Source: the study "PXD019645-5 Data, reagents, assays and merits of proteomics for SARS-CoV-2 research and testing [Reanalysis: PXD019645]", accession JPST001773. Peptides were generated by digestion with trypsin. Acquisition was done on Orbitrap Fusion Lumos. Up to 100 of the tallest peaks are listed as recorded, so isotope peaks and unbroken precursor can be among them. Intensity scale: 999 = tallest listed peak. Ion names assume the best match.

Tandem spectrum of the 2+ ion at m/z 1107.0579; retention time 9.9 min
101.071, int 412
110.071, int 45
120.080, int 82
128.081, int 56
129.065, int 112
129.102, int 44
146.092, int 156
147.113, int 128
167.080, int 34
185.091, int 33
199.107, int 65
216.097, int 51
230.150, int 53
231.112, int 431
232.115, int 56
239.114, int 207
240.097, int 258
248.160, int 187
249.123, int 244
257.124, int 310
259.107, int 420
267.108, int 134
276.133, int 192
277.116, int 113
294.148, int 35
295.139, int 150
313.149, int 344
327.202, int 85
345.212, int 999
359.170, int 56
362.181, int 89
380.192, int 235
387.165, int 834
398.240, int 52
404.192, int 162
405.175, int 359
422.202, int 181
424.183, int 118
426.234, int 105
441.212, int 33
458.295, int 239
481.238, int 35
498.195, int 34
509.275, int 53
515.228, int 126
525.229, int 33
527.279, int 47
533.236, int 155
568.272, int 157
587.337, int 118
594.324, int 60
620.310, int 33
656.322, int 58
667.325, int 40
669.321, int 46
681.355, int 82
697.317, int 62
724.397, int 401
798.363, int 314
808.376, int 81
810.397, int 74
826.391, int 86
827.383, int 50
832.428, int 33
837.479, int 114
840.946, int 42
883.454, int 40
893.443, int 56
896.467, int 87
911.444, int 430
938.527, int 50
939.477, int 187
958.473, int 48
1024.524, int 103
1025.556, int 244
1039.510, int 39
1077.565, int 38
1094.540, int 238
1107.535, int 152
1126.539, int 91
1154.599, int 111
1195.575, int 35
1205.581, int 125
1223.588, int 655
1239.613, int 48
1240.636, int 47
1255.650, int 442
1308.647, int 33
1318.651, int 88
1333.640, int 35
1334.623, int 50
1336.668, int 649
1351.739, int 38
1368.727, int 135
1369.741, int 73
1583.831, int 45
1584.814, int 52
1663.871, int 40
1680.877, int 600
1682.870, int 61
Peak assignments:
| m/z | ion |
|---|---|
| 101.071 | imm Q |
| 110.071 | imm H |
| 120.080 | imm F |
| 129.102 | y1-H2O |
| 147.113 | y1 |
| 167.080 | internal PS-H2O |
| 185.091 | internal PS |
| 199.107 | internal PT |
| 216.097 | internal SQ |
| 230.150 | y2-H2O |
| 239.114 | internal HE-CO |
| 248.160 | y2 |
| 249.123 | a2 |
| 257.124 | internal QQ |
| 259.107 | b2-H2O |
| 267.108 | internal HE |
| 276.133 | internal FQ |
| 277.116 | b2 |
| 295.139 | internal QPS-H2O |
| 313.149 | internal QPS |
| 327.202 | y3-H2O |
| 345.212 | y3 |
| 362.181 | internal IHE-H2O |
| 380.192 | internal IHE |
| 387.165 | b3-H2O |
| 404.192 | internal FQQ |
| 405.175 | b3 |
| 426.234 | internal PSQI |
| 458.295 | y4 |
| 481.238 | internal TIHE |
| 515.228 | b4-H2O |
| 527.279 | internal PSQIT |
| 533.236 | b4 |
| 587.337 | y5 |
| 656.322 | internal PSQITE |
| 724.397 | y6 |
| 832.428 | y15-NH3++ |
| 837.479 | y7 |
| 840.946 | y15++ |
| 896.467 | y16-NH3++ |
| 938.527 | y8 |
| 958.473 | b8 |
| 1025.556 | y9 |
| 1154.599 | y10 |
| 1255.650 | y11 |
| 1368.727 | y12 |
| 1369.741 | y12 isotope |
| 1583.831 | y14 |
| 1663.871 | y15-NH3 |
| 1680.877 | y15 |
Possible peptides:
  EFQQPSQITESTIHEIPTK	99%
Molecular formula: C97H153N25O34
Calculated monoisotopic mass: 2212.1012 Da
Precursor mass error: +0.0 ppm
Cleavages seen: 16 of 18
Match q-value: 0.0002
Stretches of unproven order: E1-F2, S6-Q7